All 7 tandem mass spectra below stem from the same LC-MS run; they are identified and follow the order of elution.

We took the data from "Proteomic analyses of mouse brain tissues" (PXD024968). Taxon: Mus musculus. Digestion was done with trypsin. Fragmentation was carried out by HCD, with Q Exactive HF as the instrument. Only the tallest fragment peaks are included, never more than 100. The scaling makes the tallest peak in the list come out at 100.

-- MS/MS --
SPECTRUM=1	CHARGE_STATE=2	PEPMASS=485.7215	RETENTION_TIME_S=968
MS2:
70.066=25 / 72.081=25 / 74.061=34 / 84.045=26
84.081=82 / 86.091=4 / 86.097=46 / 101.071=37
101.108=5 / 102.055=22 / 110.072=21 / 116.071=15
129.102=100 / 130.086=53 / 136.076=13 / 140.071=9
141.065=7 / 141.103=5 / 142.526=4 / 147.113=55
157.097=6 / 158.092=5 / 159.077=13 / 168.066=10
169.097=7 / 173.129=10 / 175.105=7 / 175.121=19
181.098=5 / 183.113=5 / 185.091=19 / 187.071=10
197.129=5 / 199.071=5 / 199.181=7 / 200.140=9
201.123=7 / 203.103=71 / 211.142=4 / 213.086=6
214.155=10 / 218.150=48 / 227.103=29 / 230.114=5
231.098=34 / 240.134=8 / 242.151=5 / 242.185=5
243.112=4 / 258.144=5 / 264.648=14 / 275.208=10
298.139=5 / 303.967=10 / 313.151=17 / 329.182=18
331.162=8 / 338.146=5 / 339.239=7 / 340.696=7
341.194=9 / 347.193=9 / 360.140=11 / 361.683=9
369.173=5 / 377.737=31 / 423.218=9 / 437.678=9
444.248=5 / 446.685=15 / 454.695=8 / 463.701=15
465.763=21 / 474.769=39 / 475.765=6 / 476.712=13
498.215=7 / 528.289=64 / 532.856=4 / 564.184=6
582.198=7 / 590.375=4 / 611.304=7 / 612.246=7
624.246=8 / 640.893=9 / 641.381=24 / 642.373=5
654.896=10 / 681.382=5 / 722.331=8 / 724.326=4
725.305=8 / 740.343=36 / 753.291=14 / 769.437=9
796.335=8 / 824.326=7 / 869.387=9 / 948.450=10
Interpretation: TEELEEAK and a sodium ion in place of a proton (+21.982 Da), position not fixed by the fragments
Confidence: 0.90
Neutral mass: 969.428 Da
Marked peaks: {"y1-H2O": 129.102, "immonium K-NH3": 84.081, "a2": 203.103, "y1": 147.113, "y1-NH3": 130.086, "y2": 218.150, "immonium L/I": 86.097, "y6": 740.343, "b2": 231.098, "a1": 74.061, "immonium E-H2O": 84.045, "immonium E": 102.055, "y3-H2O": 329.182, "b6": 753.291, "precursor-H2O^2+": 476.712, "b3": 360.140, "y3": 347.193, "y7": 869.387, "y2-H2O": 200.140, "y6-H2O": 722.331, "a7": 796.335, "b5": 624.246, "y5": 611.304, "y4": 498.215, "b7": 824.326, "y2-NH3": 201.123, "b2-H2O": 213.086, "immonium K": 101.108}

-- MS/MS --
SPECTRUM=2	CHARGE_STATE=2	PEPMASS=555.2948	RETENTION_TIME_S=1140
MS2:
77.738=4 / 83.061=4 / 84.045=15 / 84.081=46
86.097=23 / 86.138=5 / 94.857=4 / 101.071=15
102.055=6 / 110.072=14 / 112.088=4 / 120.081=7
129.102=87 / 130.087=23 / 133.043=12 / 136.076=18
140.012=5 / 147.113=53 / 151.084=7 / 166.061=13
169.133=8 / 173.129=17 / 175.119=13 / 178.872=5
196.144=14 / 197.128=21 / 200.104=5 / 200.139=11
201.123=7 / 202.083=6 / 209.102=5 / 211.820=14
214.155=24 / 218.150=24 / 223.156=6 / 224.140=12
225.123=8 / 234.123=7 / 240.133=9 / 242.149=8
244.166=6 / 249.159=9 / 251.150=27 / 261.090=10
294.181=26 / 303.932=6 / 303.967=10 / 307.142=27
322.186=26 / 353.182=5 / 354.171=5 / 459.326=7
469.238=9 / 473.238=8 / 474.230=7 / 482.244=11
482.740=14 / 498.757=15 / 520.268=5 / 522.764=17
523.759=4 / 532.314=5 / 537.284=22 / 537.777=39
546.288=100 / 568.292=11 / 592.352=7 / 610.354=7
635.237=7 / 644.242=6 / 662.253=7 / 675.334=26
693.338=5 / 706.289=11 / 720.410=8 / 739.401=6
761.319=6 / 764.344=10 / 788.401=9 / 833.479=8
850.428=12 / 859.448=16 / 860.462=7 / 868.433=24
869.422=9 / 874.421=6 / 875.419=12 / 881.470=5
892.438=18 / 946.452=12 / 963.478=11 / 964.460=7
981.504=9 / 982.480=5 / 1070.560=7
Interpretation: QLEEEIKAK + a sodium ion in place of a proton (+21.982 Da) (site open)
Confidence: 0.90
Neutral mass: 1108.575 Da
Marked peaks: {"precursor-H2O^2+": 546.288, "y1-H2O": 129.102, "y1": 147.113, "immonium K-NH3": 84.081, "y7": 868.433, "y2": 218.150, "a2": 214.155, "immonium L/I": 86.097, "y1-NH3": 130.087, "b7": 892.438, "immonium E-H2O": 84.045, "a1": 101.071, "b7-NH3": 875.419, "b8-NH3": 946.452, "y7-H2O": 850.428, "b2-H2O": 224.140, "b8": 963.478, "y2-H2O": 200.139, "b8^2+": 482.244, "b6": 764.344, "y8": 981.504, "b2": 242.149, "b2-NH3": 225.123, "b8-H2O^2+": 473.238, "y4": 459.326, "y2-NH3": 201.123, "y5-H2O": 592.352, "y5": 610.354, "immonium E": 102.055, "y6": 739.401, "b7-H2O": 874.421, "b3-NH3": 354.171, "b3-H2O": 353.182}

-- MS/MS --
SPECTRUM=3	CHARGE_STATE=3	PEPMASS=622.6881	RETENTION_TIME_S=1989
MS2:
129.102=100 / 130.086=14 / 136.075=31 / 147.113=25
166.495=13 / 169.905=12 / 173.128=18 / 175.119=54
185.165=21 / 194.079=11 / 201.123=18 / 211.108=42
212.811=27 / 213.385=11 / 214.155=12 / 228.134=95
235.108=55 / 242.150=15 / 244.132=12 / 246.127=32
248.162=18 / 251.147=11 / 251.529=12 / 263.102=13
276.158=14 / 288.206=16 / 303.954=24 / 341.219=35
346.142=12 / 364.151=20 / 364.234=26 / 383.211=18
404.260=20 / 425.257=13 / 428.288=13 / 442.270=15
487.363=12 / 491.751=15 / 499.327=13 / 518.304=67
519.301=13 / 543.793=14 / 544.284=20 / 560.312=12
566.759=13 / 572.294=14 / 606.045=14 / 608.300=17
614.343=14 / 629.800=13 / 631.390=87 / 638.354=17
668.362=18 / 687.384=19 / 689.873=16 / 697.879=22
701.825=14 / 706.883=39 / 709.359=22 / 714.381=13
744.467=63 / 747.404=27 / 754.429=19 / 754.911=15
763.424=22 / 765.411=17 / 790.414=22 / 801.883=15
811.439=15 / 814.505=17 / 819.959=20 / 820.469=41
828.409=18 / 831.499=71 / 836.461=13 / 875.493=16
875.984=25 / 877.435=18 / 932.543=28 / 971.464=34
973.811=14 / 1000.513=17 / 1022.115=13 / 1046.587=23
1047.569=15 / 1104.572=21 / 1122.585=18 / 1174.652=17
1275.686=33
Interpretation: VQLLHTQNTSLINT[Formyl]KK
Confidence: 0.85
Neutral mass: 1865.042 Da
Marked peaks: {"y1-H2O": 129.102, "b2": 228.134, "y7": 831.499, "y6": 744.467, "b2-NH3": 211.108, "b7": 820.469, "y12^2+": 706.883, "b3": 341.219, "y11": 1275.686, "y8": 932.543, "int LLH": 364.234, "y1": 147.113, "y9": 1046.587, "y13^2+": 763.424, "y12-H2O^2+": 697.879, "b10-H2O": 1104.572, "y14^2+": 819.959, "y13-H2O^2+": 754.429, "b10": 1122.585, "y11^2+": 638.354, "y10": 1174.652, "y15-NH3^2+": 875.493, "y13-NH3^2+": 754.911, "y14-NH3^2+": 811.439, "y1-NH3": 130.086, "y5-NH3": 614.343}

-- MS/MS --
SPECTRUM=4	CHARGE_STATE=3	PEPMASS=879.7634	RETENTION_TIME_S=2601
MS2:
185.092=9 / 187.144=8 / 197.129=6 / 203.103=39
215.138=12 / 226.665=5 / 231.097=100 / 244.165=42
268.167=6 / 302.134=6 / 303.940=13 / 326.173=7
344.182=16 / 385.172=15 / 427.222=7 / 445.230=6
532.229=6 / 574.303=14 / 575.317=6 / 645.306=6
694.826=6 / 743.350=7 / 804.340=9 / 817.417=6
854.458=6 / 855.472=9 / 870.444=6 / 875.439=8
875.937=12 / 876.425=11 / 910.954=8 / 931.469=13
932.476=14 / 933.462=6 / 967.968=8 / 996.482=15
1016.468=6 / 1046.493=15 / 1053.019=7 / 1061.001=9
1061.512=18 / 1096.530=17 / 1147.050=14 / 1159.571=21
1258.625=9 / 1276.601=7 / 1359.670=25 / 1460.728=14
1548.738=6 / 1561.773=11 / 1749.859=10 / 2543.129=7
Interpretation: TEITAEGNASTTTTVIDNKN[Deamidated]GC[Carbamidomethyl]IPK isolated at M+1
Confidence: 0.90
Neutral mass: 2636.268 Da (M+1 peak)
Marked peaks: {"b2": 231.097, "y2": 244.165, "a2": 203.103, "y12": 1359.670, "y10": 1159.571, "y20^2+ iso1": 1061.512, "y21^2+": 1096.530, "b3": 344.182, "y19^2+": 996.482, "y9": 1046.493, "y13": 1460.728, "y8 iso1": 932.476, "y22^2+": 1147.050, "y5": 574.303, "y8": 931.469, "int IT": 215.138, "y16^2+ iso1": 875.937, "y14": 1561.773, "y16": 1749.859, "y11": 1258.625, "y20^2+": 1061.001, "int IT-CO": 187.144, "y18^2+": 967.968, "y16^2+": 875.439, "y17^2+": 910.954, "b4-H2O": 427.222, "b3-H2O": 326.173, "y7": 817.417, "int IT-H2O": 197.129, "int TAE": 302.134, "b4": 445.230, "b6": 645.306}

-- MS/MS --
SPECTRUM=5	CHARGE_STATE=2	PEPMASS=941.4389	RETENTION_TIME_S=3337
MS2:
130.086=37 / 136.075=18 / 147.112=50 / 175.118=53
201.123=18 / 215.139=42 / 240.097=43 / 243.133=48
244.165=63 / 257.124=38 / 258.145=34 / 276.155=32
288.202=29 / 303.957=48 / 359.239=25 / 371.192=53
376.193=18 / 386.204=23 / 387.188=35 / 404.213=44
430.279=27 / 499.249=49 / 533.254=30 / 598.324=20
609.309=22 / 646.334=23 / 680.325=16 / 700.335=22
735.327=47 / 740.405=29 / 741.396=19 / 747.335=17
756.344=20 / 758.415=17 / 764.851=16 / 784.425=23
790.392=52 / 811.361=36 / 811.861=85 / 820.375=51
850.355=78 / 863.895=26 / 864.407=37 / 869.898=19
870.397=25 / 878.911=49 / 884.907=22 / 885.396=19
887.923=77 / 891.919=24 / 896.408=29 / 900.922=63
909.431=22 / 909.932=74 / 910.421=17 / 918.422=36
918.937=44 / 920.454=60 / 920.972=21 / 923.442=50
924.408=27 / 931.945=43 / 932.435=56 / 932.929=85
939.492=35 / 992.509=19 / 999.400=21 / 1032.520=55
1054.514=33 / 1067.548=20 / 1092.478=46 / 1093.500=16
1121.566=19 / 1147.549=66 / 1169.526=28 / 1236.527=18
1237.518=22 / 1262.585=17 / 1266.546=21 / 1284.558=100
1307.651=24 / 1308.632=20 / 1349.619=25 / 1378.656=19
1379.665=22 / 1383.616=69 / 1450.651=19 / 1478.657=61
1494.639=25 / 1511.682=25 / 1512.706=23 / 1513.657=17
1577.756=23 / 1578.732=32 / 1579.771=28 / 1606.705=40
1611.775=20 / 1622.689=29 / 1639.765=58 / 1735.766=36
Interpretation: LEQQVDDLEGSLEQEK + a sodium ion in place of a proton (+21.982 Da) (site open)
Confidence: 0.90
Neutral mass: 1880.863 Da
Marked peaks: {"y11": 1284.558, "y14-NH3^2+": 811.861, "precursor-NH3^2+": 932.929, "b7": 850.355, "y12": 1383.616, "y10": 1147.549, "b13": 1478.657, "precursor-H2O^2+": 932.435, "y9": 1032.520, "b3": 371.192, "y7": 790.392, "y14^2+": 820.375, "y1": 147.112, "b4": 499.249, "b2": 243.133, "b6": 735.327, "b9": 1092.478, "y3": 404.213, "a2": 215.139, "b14": 1606.705, "int QQ": 257.124, "y1-NH3": 130.086, "y14-H2O^2+": 811.361, "b15": 1735.766, "y3-NH3": 387.188, "y2-H2O": 258.145, "a14": 1578.732, "y2": 276.155, "y4": 533.254, "y13": 1511.682, "y13-NH3": 1494.639, "b12": 1349.619, "y5": 646.334, "y3-H2O": 386.204, "y15^2+": 884.907, "y11-H2O": 1266.546, "b5": 598.324, "y13^2+": 756.344, "b11": 1236.527, "int SL": 201.123, "y13-H2O^2+": 747.335}

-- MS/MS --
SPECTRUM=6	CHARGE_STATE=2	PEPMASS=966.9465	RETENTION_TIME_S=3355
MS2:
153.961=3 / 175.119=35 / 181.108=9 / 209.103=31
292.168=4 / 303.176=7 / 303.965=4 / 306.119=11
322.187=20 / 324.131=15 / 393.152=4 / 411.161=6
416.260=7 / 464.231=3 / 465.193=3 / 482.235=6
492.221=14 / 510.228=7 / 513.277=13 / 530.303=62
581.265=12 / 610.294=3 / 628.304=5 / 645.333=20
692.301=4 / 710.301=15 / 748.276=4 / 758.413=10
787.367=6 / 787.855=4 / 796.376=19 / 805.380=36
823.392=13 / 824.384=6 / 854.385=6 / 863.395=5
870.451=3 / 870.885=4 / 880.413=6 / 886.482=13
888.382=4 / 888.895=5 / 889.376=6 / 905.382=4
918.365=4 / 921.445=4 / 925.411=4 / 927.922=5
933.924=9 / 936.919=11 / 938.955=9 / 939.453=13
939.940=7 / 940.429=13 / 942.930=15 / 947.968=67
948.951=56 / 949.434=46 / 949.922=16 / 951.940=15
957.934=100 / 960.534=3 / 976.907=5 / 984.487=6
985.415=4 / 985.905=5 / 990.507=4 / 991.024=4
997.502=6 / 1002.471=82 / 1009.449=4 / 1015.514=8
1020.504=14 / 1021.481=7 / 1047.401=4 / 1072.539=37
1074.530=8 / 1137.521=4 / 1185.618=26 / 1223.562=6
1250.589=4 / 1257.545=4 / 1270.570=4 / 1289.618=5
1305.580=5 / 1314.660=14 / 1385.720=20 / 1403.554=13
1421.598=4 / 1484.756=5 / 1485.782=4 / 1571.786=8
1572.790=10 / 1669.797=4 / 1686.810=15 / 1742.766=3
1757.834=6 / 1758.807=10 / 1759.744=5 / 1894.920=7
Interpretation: HADSVAELGEQIDNLQR and a potassium ion in place of a proton (+37.956 Da), position not fixed by the fragments
Confidence: 0.90
Neutral mass: 1931.878 Da
Marked peaks: {"precursor-H2O^2+": 957.934, "y4": 530.303, "y9": 1072.539, "y1": 175.119, "b2": 209.103, "y10": 1185.618, "y12": 1385.720, "y5": 645.333, "y11": 1314.660, "y4-NH3": 513.277, "y7": 886.482, "y14 iso1": 1572.790, "y6": 758.413, "a2": 181.108, "y14": 1571.786, "y8": 1015.514, "y3": 416.260, "y2": 303.176, "y15-NH3^2+": 854.385, "y8-H2O": 997.502, "y5-NH3": 628.304, "y13": 1484.756, "b16-H2O^2+": 870.885, "b7": 748.276, "b9": 918.365, "b10": 1047.401}

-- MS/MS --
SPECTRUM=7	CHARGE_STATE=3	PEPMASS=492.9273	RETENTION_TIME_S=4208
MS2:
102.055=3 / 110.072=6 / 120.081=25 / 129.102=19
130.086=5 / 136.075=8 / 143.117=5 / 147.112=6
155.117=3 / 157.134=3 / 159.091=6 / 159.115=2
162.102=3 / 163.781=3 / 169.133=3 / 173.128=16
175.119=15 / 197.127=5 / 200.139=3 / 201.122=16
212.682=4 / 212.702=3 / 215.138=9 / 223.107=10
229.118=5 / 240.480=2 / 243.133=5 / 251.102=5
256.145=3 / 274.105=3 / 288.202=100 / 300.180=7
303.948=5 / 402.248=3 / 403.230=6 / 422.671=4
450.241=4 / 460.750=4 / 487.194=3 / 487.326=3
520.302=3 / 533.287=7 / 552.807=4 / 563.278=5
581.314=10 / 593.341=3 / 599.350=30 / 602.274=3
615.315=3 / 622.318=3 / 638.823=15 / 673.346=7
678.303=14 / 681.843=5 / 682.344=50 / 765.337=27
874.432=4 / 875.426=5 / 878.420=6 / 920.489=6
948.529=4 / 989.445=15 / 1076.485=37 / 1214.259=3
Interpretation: ISDAVAALDPVDLR and a sodium ion in place of a proton (+21.982 Da), position not fixed by the fragments
Confidence: 0.90
Neutral mass: 1475.760 Da
Marked peaks: {"y2": 288.202, "y13^2+": 682.344, "y5": 599.350, "b2": 201.122, "a2": 173.128, "y12^2+": 638.823, "y1": 175.119, "y11^2+": 581.314, "int LD[Cation:Na]-CO": 223.107, "y13-H2O^2+": 673.346, "y5^2+": 300.180, "y3": 403.230, "b9": 878.420, "y8": 920.489, "int LD[Cation:Na]": 251.102, "int PV": 197.127, "int DL": 229.118, "y8^2+": 460.750, "int PV-CO": 169.133, "int SDA": 274.105}